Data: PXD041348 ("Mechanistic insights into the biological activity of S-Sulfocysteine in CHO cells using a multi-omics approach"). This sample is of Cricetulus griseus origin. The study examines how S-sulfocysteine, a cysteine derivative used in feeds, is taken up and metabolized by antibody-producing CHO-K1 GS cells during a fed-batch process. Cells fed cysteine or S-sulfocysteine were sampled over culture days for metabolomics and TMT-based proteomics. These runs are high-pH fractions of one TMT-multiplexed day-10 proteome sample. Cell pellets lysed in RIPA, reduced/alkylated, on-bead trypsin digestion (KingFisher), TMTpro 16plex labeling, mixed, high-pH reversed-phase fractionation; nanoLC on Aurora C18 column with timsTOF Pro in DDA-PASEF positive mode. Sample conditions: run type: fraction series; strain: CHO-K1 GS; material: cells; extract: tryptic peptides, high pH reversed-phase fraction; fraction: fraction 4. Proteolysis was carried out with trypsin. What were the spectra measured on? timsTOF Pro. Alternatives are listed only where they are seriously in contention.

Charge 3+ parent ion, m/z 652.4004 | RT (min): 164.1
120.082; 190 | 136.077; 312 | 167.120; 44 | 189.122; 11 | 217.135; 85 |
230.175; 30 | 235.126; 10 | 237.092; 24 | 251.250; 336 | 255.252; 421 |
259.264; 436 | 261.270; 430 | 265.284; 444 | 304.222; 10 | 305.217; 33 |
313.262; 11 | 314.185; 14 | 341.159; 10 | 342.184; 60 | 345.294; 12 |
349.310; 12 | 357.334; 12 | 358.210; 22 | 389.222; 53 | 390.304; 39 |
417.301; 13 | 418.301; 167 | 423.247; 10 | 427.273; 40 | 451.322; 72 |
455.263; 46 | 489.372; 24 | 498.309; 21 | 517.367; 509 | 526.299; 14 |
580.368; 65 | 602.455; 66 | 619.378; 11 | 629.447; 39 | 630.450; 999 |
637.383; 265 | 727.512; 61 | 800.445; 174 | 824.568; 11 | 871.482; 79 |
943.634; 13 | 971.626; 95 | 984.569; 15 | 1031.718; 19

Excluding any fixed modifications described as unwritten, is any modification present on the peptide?
Yes, it carries a TMTpro tag on the N-terminus and a TMTpro tag on K12.

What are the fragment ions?
120.082: F immonium, 136.077: Y immonium, 305.217: whole tag, 342.184: internal-PPF, 358.210: internal-PFL, 390.304: a1, 418.301: b1, 451.322: y1, 455.263: internal-IPPF, 489.372: a2, 517.367: b2, 526.299: internal-PPFLA, 580.368: y2, 602.455: a3, 619.378: y3-H2O, 630.450: b3, 637.383: y3, 727.512: b4, 800.445: y4, 824.568: b5, 871.482: y5, 943.634: a6, 971.626: b6, 984.569: y6

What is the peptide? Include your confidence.
[TMTpro]-IVIPPFLAYGEK[TMTpro] [99%]

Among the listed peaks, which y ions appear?
y1, y2, y3, y4, y5 and y6.

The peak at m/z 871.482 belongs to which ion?
The peak at m/z 871.482 is y5: the last 5 residues (AYGEK), charge 1+.